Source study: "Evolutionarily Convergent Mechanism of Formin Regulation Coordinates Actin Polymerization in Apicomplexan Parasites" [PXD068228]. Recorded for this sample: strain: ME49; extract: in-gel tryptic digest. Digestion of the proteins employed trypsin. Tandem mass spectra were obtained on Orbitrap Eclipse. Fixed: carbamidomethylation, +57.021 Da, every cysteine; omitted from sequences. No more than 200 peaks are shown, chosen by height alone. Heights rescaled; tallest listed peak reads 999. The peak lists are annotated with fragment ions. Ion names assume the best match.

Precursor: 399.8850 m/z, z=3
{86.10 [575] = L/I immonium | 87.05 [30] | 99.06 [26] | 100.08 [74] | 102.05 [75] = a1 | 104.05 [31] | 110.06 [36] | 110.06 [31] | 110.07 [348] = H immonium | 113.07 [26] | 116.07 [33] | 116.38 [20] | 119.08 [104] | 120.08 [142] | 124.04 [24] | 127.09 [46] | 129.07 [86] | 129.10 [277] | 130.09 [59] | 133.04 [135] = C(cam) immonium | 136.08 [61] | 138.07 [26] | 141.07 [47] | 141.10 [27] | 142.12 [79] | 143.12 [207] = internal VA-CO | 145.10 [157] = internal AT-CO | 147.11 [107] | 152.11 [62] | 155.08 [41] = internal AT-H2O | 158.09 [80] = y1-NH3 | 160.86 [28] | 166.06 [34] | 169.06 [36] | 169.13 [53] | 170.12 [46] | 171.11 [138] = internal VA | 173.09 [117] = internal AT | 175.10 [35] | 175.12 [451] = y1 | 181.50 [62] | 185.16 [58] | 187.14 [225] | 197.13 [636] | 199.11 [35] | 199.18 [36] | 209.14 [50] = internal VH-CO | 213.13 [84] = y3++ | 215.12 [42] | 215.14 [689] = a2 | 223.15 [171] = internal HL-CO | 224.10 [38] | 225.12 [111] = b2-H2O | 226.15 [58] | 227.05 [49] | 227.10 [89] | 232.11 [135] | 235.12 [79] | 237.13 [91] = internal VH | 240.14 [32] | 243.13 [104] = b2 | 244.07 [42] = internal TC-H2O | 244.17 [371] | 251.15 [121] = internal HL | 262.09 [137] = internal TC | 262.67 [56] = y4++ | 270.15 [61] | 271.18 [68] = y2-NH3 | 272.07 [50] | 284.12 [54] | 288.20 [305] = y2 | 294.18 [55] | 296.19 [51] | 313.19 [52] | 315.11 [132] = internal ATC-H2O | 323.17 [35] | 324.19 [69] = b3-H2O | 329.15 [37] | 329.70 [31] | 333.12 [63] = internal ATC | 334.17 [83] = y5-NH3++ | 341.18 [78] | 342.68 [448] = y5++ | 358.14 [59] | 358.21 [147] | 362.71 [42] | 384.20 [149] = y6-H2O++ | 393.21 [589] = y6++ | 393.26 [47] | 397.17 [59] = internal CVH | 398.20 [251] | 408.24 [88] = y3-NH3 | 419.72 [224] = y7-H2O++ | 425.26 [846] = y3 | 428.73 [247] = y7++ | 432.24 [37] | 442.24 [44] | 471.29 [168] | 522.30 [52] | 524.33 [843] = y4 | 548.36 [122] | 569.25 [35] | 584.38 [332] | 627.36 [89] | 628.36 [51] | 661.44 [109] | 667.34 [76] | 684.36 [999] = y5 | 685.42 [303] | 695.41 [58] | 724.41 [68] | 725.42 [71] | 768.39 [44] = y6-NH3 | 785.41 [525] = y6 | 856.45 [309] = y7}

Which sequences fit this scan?
ELVATCVHLR
How sure: 99%

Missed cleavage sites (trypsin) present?
None present.

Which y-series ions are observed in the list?
y1, y2, y3, y4, y5, y6 and y7.

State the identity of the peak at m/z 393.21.
m/z 393.21: y6++, the last 6 residues (TCVHLR), charge 2+.